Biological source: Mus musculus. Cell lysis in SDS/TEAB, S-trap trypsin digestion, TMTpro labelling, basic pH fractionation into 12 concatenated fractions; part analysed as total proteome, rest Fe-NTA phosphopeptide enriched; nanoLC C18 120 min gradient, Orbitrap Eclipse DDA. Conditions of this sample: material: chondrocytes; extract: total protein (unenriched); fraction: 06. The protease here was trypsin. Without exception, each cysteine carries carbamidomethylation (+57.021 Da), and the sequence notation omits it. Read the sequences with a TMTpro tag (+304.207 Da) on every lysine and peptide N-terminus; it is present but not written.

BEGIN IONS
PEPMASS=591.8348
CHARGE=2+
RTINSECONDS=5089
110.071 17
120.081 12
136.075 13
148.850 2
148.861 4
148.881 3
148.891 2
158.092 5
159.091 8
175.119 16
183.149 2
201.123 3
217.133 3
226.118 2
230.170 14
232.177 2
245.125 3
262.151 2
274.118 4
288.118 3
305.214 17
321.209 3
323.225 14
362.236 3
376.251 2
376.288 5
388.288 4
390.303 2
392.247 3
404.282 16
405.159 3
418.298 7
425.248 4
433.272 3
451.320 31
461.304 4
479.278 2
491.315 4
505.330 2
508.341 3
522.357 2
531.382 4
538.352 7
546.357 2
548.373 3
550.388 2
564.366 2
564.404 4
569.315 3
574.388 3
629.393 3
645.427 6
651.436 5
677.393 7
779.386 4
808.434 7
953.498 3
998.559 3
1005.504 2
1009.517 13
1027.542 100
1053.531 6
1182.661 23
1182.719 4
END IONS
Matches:
1. VSWMISR	98%
Chemical formula: C47[13C]7H88N12[15N]2O13S
Calculated mass: 1181.6552 Da
Error: -0.1 ppm
Backbone bonds with an ion: 6 of 6
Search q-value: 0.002
Protein match: Receptor expression-enhancing protein 3 (Reep3, Q99KK1)
Position in protein: 2-8
Organism: Mus musculus
Observed mass: 1181.655 Da
Order not shown by the fragments: none
Fragment annotation: 175.119 y(1) +R, 262.151 y(2) +S, 779.386 y(6), 404.282 b(1) +V, 491.315 b(2) +S, 677.393 b(3) +W, 808.434 b(4) +M, 158.092 y(1)-NH3, 245.125 y(2)-NH3, 376.288 a(1), 1182.661 prec, 159.091 W immonium, 305.214 tag ion